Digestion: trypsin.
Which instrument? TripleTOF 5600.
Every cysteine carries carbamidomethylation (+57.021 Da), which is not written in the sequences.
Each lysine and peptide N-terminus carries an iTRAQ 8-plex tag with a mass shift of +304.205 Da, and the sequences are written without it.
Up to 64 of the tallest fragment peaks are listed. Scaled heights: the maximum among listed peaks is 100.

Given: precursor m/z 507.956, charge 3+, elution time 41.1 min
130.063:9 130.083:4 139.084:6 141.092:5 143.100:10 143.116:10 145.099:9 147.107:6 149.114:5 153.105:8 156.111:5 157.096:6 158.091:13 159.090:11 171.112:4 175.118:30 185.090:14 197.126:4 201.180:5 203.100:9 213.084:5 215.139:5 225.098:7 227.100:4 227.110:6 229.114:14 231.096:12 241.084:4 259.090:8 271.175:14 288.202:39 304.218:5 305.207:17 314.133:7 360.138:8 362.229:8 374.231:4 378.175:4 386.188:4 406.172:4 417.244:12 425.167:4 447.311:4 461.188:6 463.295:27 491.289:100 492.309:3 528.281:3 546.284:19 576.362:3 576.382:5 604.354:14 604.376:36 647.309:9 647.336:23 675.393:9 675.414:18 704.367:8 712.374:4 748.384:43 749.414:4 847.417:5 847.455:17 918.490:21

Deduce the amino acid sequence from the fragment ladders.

The precursor at m/z 507.956, charge 3+, has a neutral mass of 1520.846 Da.

y series, C-terminal end first, starting from the mass of water plus a proton (19.018):
y1 175.118: +156.100 = R
y2 288.202: +113.084 = L/I
y3 417.244: +129.042 = E
y4 546.284: +129.040 = E
y5 647.336: +101.052 = T
y6 748.384: +101.048 = T
y7 847.455: +99.071 = V
y8 918.490: +71.035 = A
MH+ - last y ion: 603.36 = tentatively L/I + W, after taking off the terminal +304.21, order unknown

b ions read from the N-terminal end; the starting point is a proton (1.007):
b1 491.289: +490.282 = W with the terminal +304.21
b2 604.376: +113.087 = L/I
b3 675.414: +71.038 = A

With a calculated mass of 1520.851 Da, WIAVTTEEIR is the matched peptide. The mass differences alone cannot distinguish L from I.

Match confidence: 99%
Interpreted peaks:
m/z 175.118: y1
m/z 288.202: y2
m/z 417.244: y3
m/z 546.284: y4
m/z 647.336: y5
m/z 748.384: y6
m/z 847.455: y7
m/z 918.490: y8
m/z 491.289: b1
m/z 604.376: b2
m/z 675.414: b3
m/z 158.091: y1-NH3
m/z 271.175: y2-NH3
m/z 528.281: y4-H2O
m/z 463.295: a1
m/z 576.382: a2
m/z 171.112: internal-AV
m/z 231.096: internal-TE
m/z 241.084: internal-EE-H2O
m/z 259.090: internal-EE
m/z 360.138: internal-TEE
m/z 461.188: internal-TTEE
m/z 159.090: Imm-W